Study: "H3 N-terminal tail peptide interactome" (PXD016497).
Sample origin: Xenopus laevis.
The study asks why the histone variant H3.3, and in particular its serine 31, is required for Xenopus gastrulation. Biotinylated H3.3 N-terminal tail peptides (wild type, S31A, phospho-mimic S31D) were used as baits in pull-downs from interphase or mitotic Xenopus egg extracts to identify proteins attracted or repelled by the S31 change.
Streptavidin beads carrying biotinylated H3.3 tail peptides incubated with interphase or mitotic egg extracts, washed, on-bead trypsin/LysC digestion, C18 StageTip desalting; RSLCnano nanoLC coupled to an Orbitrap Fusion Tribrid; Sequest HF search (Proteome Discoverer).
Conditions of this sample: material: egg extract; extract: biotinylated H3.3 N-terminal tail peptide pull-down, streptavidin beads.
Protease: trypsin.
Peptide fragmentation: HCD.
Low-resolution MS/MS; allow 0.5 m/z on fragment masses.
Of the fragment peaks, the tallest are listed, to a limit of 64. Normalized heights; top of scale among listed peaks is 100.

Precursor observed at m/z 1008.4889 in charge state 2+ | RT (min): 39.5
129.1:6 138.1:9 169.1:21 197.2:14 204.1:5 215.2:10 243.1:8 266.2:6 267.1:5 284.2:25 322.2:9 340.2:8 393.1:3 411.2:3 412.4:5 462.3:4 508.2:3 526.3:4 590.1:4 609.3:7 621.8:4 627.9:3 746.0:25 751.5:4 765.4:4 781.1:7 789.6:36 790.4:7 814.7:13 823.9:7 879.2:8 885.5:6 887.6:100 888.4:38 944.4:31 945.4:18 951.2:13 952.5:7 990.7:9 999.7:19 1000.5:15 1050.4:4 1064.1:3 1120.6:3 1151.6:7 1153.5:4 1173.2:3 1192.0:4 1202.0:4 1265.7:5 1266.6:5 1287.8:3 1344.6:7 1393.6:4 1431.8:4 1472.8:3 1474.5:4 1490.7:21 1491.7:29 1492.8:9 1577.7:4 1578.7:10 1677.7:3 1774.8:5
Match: Q[+0.9840]LPVSPQNTVSVRCDEDK, secure
Modifications: deamidation on Q1; Chemical formula: C83H138N24O32S; Cleavages seen: 12 of 17; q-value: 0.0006; Residues whose order the peaks leave open: S11-V12, C14-K18
Labelled peaks: 609.3 is y5, 765.4 is y6 +R, 951.2 is y8 +SV, 1050.4 is y9 +V, 1151.6 is y10 +T, 1265.7 is y11 +N, 1393.6 is y12 +Q, 1490.7 is y13 +P, 746.0 is y13(2+), 1577.7 is y14 +S, 789.6 is y14(2+), 887.6 is y16(2+) +PV, 944.4 is y17(2+) +L, 243.1 is b2 +Q[+0.9840]L, 340.2 is b3 +P, 526.3 is b5 +VS, 751.5 is b7 +PQ, 129.1 is y1-18, 1472.8 is y13-18, 322.2 is b3-18, 508.2 is b5-18, 215.2 is a2, 411.2 is a4, 999.7 is parent-18(2+), 1266.6 is y11 isotope